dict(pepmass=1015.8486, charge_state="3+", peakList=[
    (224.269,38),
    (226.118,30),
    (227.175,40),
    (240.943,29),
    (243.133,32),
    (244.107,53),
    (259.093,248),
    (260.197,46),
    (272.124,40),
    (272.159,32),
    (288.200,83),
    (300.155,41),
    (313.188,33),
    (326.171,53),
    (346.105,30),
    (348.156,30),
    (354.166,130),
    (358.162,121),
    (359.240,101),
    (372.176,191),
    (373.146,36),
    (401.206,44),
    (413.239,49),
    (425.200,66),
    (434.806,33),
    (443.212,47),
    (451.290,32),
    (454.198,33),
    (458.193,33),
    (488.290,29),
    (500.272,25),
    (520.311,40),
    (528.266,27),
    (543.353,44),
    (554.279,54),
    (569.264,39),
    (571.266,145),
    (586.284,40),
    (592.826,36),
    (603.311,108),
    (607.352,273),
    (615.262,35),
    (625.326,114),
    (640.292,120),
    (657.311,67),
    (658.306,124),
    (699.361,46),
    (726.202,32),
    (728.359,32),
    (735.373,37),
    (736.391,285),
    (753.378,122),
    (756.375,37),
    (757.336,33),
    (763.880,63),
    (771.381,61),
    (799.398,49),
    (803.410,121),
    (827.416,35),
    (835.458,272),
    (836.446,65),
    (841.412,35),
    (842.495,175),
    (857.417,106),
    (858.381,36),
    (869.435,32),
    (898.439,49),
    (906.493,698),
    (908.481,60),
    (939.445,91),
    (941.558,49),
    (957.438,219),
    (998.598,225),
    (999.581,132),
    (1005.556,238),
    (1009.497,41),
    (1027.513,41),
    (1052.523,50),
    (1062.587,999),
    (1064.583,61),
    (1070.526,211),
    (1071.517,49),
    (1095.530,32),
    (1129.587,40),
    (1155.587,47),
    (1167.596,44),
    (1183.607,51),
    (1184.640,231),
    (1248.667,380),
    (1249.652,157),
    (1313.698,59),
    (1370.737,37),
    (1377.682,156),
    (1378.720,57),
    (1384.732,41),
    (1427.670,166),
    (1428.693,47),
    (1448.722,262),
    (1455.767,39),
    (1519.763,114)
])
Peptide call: EEIAQSIGEIIEDVAAEWGVAVESM[Oxidation]LIK, 99%
Modified residues: oxidation on M25
Molecular formula: C134H217N31O47S
Calculated mass: 3044.5264 Da
Mass error: -0.8 ppm
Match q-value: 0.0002
Organism: Sordaria macrospora
Measured neutral mass: 3044.524 Da
Stretches of unproven order: G8-E9, E12-D13, M25-L26, I27-K28
Fragment matches: 227.175 internal-II, 243.133 internal-EI, 244.107 internal-WG, 259.093 b2, 260.197 y2, 272.124 internal-AAE, 300.155 internal-IGE, 348.156 internal-SM[Oxidation]L, 354.166 b3-H2O, 372.176 b3, 373.146 internal-EWG, 413.239 internal-IGEI, 425.200 b4-H2O, 443.212 b4, 520.311 y4, 571.266 b5, 607.352 y5, 640.292 b6-H2O, 658.306 b6, 736.391 y6, 753.378 b7-H2O, 771.381 b7, 835.458 y7, 842.495 y8-CH4SO, 906.493 y8, 939.445 b9-H2O, 941.558 y9-CH4SO, 957.438 b9, 1005.556 y9, 1052.523 b10-H2O, 1062.587 y10, 1070.526 b10, 1129.587 y21-NH3²⁺, 1183.607 b11, 1248.667 y11, 1313.698 y12-CH4SO, 1377.682 y12, 1384.732 y13-CH4SO, 1427.670 b13, 1448.722 y13, 1455.767 y14-CH4SO, 1519.763 y14

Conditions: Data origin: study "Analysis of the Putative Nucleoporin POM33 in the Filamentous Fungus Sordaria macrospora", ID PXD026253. Sample source (organism): Sordaria macrospora. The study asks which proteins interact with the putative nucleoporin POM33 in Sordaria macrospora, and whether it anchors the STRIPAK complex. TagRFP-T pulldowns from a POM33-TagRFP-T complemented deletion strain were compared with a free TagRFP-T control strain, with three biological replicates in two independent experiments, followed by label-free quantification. Recorded for this sample: material: mycelium; medium: biomalt maize medium (BMM), liquid; time: 3 days growth; extract: anti-TagRFP-T pulldown, in-gel tryptic digest. Digestion protease: trypsin. The experiment used Q Exactive HF as its mass spectrometer. Multiply charged fragments may be listed at their singly charged m/z, since the data were charge-deconvoluted.